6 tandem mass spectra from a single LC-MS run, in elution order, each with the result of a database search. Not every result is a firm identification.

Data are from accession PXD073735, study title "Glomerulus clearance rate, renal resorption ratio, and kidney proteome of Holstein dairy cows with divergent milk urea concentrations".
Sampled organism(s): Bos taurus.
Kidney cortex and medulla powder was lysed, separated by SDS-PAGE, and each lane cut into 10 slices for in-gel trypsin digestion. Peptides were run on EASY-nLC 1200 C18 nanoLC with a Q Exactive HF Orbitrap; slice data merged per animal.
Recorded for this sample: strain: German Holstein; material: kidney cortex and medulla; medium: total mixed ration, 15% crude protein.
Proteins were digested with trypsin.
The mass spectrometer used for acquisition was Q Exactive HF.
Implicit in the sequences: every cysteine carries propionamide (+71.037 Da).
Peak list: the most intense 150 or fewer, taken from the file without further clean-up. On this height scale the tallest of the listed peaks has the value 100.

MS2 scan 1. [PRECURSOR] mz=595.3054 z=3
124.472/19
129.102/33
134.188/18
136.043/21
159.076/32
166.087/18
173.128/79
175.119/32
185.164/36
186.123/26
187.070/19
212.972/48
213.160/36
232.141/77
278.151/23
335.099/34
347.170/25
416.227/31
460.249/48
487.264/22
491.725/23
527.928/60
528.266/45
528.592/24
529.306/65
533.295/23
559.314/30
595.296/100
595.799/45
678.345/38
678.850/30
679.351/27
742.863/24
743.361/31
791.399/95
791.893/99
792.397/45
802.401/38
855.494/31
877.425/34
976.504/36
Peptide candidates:
1. SLPENMREPQLAPSGR isolated at M+2 (0.90)
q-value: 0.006 | Protein's organism: Bos taurus
Peak annotations:
ion	m/z
a2	173.13
y1	175.12
y2	232.14
y4	416.23
y5	487.26
y12²⁺	678.35
y12²⁺ 13C	678.85
y12²⁺ 13C2	679.35
y13²⁺	742.86
y13²⁺ 13C	743.36
y14²⁺	791.40

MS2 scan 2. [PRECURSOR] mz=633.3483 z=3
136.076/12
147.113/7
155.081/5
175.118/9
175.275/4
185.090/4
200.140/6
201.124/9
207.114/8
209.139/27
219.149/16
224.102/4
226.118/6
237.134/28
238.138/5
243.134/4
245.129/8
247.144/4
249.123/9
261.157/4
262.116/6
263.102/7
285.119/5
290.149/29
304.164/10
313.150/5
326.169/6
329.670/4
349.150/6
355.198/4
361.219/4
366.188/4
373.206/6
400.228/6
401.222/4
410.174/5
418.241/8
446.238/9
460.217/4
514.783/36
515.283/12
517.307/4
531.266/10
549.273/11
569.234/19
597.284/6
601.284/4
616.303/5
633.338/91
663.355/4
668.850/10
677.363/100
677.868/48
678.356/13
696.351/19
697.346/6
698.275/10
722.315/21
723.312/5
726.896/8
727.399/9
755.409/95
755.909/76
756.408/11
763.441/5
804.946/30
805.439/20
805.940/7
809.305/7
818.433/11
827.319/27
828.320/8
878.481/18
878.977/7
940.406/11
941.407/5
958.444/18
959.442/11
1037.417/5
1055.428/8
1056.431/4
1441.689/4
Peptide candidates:
1. AAFVGVPLDIGTSNRPGAR (0.90)
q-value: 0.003 | Protein's organism: Bos taurus
Peak annotations:
ion	m/z
PG internal	155.08
y1	175.12
FV-CO internal	219.15
PGA internal	226.12
FV internal	247.14
b3	290.15
FVG internal	304.16
PLD internal	326.17
y4	400.23
a5	418.24
b5	446.24
y10²⁺	514.78
y10²⁺ 13C	515.28
y13-NH3²⁺	668.85
y13²⁺	677.36
y13²⁺ 13C	677.87
y14²⁺	726.90
y14²⁺ 13C	727.40
y15²⁺	755.41
y15²⁺ 13C	755.91
y15²⁺ 13C2	756.41
y16²⁺	804.95
b17-NH3²⁺	818.43
y17²⁺	878.48
y17²⁺ 13C	878.98

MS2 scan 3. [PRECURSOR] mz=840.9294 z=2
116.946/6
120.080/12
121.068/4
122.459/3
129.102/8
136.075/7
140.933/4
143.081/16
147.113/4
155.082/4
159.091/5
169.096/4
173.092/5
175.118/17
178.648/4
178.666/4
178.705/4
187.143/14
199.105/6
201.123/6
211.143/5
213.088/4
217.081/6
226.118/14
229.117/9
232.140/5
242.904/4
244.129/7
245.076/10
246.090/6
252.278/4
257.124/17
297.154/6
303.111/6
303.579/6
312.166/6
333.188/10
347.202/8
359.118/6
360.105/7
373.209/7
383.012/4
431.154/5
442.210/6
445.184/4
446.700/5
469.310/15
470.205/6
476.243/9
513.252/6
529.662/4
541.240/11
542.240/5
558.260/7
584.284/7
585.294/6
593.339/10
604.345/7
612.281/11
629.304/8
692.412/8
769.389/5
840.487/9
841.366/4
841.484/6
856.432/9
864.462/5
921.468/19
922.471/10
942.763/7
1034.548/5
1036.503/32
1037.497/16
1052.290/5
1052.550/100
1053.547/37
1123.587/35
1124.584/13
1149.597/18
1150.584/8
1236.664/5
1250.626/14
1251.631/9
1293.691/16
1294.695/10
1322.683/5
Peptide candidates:
1. AANMGLAPVSGYNLFR (0.99)
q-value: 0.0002 | Protein's organism: Bos taurus
Peak annotations:
ion	m/z
Imm-F	120.08
Imm-Y	136.08
b2	143.08
AP internal	169.10
y1	175.12
VSG-H2O internal	226.12
VSG internal	244.13
NM internal	246.09
b3	257.12
NMG internal	303.11
b5	445.18
b6-NH3	541.24
b6-NH3 13C	542.24
b7-NH3	612.28
b7	629.30
y6	769.39
y7	856.43
y9-H2O	1034.55
y9	1052.55
y9 13C	1053.55
y10	1123.59
y10 13C	1124.58
y11	1236.66
y12	1293.69
y12 13C	1294.70

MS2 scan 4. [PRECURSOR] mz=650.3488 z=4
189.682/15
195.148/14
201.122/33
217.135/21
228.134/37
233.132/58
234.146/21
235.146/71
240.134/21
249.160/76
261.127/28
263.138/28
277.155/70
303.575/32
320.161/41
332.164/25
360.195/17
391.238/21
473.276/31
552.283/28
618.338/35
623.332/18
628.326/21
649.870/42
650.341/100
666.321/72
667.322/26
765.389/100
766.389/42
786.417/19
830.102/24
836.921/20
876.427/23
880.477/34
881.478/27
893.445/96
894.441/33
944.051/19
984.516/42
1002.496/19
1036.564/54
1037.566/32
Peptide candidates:
1. IYITLPGVHQVPAESVQVNFTER isolated at M+1 (0.60)
Peak annotations:
ion	m/z
a2	249.16
b2	277.16
b4-H2O	473.28
y4	552.28
PGVHQV internal	618.34
y5	666.32
y5 13C	667.32
y6	765.39
y6 13C	766.39
y7-NH3	876.43
y7	893.45
y7 13C	894.44

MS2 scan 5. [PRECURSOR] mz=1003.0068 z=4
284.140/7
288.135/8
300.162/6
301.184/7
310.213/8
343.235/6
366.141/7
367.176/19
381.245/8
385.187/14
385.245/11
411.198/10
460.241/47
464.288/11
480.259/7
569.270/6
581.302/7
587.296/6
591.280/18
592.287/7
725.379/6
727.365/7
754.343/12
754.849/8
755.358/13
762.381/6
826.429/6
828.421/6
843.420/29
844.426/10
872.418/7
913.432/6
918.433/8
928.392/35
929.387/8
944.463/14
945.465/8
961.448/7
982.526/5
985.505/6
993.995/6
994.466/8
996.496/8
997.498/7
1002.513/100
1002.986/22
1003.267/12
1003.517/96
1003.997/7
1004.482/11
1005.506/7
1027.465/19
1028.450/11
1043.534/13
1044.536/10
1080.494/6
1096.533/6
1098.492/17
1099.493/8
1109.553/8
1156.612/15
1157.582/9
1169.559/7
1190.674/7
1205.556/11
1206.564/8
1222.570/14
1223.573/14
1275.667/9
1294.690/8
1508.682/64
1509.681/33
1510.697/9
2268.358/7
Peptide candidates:
1. LASLLDGSSPVSFLVWTTQPWTIPANQAVCYMPESK isolated at M+1 (0.60)
Peak annotations:
ion	m/z
PWT-H2O internal	367.18
PWT internal	385.19
b4	385.25
PANQ internal	411.20
y4	460.24
PANQAV internal	581.30
y5	591.28
y5 13C	592.29
y6	754.34
b9-H2O	826.43
y7	928.39
y7 13C	929.39
y17-H2O²⁺	994.47
y8	1027.47
y9-H2O	1080.49
y9	1098.49
y9 13C	1099.49
y13	1508.68
y13 13C	1509.68
y13 13C2	1510.70

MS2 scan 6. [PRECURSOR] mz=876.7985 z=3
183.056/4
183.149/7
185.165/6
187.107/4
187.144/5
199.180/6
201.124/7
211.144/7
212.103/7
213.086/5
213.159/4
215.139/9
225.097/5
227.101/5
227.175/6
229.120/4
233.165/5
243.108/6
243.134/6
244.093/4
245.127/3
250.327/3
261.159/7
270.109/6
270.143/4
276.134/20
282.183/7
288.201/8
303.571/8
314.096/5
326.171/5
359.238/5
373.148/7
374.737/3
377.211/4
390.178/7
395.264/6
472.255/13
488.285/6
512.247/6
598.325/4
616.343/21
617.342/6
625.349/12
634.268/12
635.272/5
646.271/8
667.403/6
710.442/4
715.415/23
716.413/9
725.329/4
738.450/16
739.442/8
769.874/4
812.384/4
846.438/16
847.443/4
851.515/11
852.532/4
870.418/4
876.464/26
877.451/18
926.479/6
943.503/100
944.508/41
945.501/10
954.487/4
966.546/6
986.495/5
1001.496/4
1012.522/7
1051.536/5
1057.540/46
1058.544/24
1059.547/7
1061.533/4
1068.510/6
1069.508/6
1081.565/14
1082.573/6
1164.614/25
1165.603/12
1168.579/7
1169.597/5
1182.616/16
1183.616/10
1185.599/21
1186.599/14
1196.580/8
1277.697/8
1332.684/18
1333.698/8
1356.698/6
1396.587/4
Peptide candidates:
1. APLLTEIIDDTIFQNPMVQEAIR isolated at M+1 (0.99)
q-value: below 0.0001 | Protein's organism: Bos taurus
Peak annotations:
ion	m/z
PL-CO internal	183.15
LT-CO internal	187.14
LL-CO internal	199.18
ID-CO internal	201.12
PL internal	211.14
NP internal	212.10
LT internal	215.14
LL internal	227.18
ID internal	229.12
IF-CO internal	233.17
QN internal	243.11
EI internal	243.13
IF internal	261.16
FQ internal	276.13
b3	282.18
y2	288.20
y3	359.24
FQN internal	390.18
b4	395.26
y8²⁺	472.26
y4	488.29
y5-H2O	598.33
y5	616.34
y5 13C	617.34
b6	625.35
PLLTEI internal	667.40
a7	710.44
y6	715.42
y6 13C	716.41
b7	738.45
y7	846.44
y7 13C	847.44
b8	851.52
p³⁺	876.46
y8-NH3	926.48
y8	943.50
y8 13C	944.51
b9	966.55
y9	1057.54
y9 13C	1058.54
y9 13C2	1059.55
b10	1081.57
b10 13C	1082.57
b11-H2O	1164.61
y10-NH3	1168.58
b11	1182.62
b11 13C	1183.62
y10	1185.60
y10 13C	1186.60
b12-H2O	1277.70
y11	1332.68
y11 13C	1333.70